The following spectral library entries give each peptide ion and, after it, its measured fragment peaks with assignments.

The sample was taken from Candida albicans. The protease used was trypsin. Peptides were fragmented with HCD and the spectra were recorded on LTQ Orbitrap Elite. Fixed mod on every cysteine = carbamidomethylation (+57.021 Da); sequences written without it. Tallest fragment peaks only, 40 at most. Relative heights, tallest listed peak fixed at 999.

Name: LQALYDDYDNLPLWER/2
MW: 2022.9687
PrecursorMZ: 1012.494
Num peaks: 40
110.072 141
120.082 314
129.103 185
131.119 312
136.077 999 imm. Y
147.114 119
157.135 119
169.135 115
171.114 145
175.120 343 y(1)
197.130 317
200.105 112 internal QA
225.125 186 b(2)-NH3
229.120 108
242.151 872 b(2)
304.164 128 y(2)
310.214 225
313.189 948 b(3)
334.178 206
358.163 178
399.154 108
439.258 119
490.245 114 y(3)
518.298 136
520.245 108
554.286 451
667.372 116
700.382 589 y(5)
813.466 122 y(6)
831.425 470
927.510 229 y(7)
1041.567 496
1155.614 190
1205.596 165 y(9)
1320.635 195 y(10)
1435.656 301 y(11)
1598.721 323 y(12)
1599.726 346 y(12) 13C
1711.794 126 y(13)
1782.851 206 y(14)
Match confidence: 99%